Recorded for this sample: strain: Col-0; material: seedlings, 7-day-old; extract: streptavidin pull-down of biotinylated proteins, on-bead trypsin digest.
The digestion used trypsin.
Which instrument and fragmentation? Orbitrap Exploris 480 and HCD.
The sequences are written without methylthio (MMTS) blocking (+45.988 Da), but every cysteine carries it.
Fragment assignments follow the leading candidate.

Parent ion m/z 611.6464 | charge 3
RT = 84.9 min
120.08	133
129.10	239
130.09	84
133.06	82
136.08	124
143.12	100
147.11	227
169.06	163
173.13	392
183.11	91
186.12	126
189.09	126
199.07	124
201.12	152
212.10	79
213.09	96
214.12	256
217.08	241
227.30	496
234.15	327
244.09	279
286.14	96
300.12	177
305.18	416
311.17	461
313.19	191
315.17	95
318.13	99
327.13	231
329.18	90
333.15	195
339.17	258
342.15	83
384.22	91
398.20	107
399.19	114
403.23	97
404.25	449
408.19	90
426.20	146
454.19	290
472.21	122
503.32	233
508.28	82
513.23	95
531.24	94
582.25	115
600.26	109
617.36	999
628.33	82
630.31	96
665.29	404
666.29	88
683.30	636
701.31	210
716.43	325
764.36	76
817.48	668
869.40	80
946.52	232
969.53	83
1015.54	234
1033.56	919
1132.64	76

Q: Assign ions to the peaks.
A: 147.11: y1, 234.15: y2, 305.18: y3, 404.25: y4, 503.32: y5, 617.36: y6, 716.43: y7, 817.48: y8, 946.52: y9, 1033.56: y10, 244.09: b3, 472.21: b5, 600.26: b6, 701.31: b7, 129.10: y1-H2O, 130.09: y1-NH3, 1015.54: y10-H2O, 508.28: y10-H2O++, 169.06: b2-H2O, 339.17: b4-H2O, 454.19: b5-H2O, 582.25: b6-H2O, 683.30: b7-H2O, 869.40: b9-H2O, 173.13: int(TV-CO), 183.11: int(TV-H2O), 186.12: int(VN-CO), 189.09: int(SE-CO), 199.07: int(SE-H2O), 201.12: int(TV), 214.12: int(VN), 217.08: int(SE), 286.14: int(GLD), 300.12: int(SET-H2O), 311.17: int(QTV-H2O), 313.19: int(VNV), 315.17: int(TVN), 318.13: int(SET), 329.18: int(QTV), 384.22: int(NVVA)

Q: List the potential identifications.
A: EGGLDQTVSETVNVVASK
How sure: 99%

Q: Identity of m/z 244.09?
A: m/z 244.09 corresponds to b3, i.e. the first 3 residues (EGG), charge 1+.

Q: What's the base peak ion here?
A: Identity of m/z 617.36: y6 - the last 6 residues (NVVASK), charge 1+.

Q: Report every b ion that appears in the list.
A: b3, b5, b6 and b7.